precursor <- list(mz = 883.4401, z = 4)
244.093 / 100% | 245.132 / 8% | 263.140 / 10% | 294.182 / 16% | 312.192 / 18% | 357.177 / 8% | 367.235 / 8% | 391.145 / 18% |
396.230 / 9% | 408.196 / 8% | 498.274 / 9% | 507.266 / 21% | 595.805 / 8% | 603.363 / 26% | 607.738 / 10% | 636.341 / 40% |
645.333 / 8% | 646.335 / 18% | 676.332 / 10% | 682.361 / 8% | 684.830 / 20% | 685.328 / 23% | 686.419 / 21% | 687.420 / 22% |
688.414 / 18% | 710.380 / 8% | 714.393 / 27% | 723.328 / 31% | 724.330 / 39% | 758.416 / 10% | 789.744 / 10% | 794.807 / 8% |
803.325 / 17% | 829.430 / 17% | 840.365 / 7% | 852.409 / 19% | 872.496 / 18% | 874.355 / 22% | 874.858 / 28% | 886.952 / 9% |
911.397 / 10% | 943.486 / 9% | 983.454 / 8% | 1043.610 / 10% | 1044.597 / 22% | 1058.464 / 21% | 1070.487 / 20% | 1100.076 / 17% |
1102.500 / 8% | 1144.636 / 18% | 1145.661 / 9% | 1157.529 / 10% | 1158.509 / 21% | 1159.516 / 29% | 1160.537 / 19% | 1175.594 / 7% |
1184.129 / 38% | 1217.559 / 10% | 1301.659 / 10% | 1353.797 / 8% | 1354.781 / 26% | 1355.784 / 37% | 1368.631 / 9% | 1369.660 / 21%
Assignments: {"b2": 244.093, "b3": 357.177, "y5": 636.341, "y7": 852.409, "y8": 983.454, "y9": 1070.487, "y10": 1217.559}
Peptide candidates:
* DQIPSPGLMVFPKPQTALEYTFSMSEPQTYK, probability 0.60
* none of these, probability 0.40

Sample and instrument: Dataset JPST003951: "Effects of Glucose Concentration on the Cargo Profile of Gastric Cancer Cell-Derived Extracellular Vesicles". Source species: Mus musculus. The sample: strain: GAN-KP gastric cancer cells; material: extracellular vesicles from conditioned medium. The digest was prepared with trypsin. MS used: Q Exactive.